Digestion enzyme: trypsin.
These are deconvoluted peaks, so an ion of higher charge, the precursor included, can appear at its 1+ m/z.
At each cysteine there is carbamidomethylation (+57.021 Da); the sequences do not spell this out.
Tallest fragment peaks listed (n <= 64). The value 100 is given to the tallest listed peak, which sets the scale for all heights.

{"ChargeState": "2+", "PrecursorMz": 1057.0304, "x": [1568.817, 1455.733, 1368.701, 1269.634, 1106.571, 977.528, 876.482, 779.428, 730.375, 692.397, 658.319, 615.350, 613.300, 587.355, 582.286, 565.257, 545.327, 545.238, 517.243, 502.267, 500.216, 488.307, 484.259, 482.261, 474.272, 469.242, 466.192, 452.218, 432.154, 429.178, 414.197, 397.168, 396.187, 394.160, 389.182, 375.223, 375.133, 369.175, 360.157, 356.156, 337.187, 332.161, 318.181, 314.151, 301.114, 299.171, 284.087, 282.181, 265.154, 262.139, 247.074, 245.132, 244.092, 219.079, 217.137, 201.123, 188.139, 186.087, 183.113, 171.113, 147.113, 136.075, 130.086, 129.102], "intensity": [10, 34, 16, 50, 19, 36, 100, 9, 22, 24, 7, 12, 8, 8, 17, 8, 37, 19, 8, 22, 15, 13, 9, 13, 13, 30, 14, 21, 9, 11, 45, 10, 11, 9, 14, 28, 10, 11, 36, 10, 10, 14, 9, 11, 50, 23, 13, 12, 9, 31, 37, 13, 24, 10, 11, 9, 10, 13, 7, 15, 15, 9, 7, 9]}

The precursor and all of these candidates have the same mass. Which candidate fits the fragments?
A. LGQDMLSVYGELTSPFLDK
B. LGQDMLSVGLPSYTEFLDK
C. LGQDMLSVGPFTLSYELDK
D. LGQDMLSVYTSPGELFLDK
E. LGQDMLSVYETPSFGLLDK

It's E: LGQDMLSVYETPSFGLLDK. Matched b and y ions stand at 13 for A, 12 for B, 12 for C, 13 for D and 19 for E.

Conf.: secure, 99%
Assignments: 129.102 y1-H2O, 130.086 y1-NH3, 136.075 Imm-Y, 147.113 y1, 171.113 b2, 183.113 int. LS-H2O, 186.087 int. GQ, 201.123 int. LS, 217.137 int. ML-CO, 219.079 int. DM-CO, 244.092 int. QD, 245.132 int. ML, 247.074 int. DM, 262.139 y2, 299.171 b3, 301.114 int. GQD, 314.151 int. MLS-H2O, 318.181 int. FGL, 332.161 int. MLS, 360.157 int. DML, 375.133 int. QDM, 375.223 y3, 389.182 int. PSFG, 394.160 int. YET, 396.187 b4-H2O, 397.168 b4-NH3, 414.197 b4, 432.154 int. GQDM, 488.307 y4, 502.267 int. PSFGL, 517.243 a5, 545.238 b5, 545.327 y5, 615.350 int. PSFGLL, 658.319 b6, 692.397 y6, 779.428 y7, 876.482 y8, 977.528 y9, 1106.571 y10, 1269.634 y11, 1368.701 y12, 1455.733 y13, 1568.817 y14